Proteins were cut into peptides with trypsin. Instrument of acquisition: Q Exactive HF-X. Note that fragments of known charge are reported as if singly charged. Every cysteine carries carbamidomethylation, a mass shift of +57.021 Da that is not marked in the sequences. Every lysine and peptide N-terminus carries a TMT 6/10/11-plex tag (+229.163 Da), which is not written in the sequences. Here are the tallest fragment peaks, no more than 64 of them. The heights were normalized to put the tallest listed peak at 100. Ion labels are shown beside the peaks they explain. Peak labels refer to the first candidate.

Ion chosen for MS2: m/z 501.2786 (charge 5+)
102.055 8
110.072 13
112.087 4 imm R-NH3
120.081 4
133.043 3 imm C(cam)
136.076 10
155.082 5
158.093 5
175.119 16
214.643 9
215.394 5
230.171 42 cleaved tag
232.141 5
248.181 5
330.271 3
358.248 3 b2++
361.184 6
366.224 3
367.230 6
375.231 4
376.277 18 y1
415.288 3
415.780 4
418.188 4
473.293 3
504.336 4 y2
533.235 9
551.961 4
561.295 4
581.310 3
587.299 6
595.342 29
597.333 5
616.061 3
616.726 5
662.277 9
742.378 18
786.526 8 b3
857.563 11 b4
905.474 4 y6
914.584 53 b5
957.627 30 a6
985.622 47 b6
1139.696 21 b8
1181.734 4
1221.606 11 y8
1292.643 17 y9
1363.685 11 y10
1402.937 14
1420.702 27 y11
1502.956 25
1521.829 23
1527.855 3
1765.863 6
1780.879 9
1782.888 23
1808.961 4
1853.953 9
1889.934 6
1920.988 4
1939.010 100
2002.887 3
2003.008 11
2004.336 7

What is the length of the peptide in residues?
Residue count: 18.

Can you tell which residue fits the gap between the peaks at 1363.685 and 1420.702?
The observed gap, 57.017, agrees with the residue mass of glycine (G), 57.021.

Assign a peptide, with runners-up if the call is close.
QKAAGAPGAACRPGCSQK (almost certain)

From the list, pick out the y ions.
y1, y2, y6, y8, y9, y10 and y11.

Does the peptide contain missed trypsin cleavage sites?
1 found, after K2.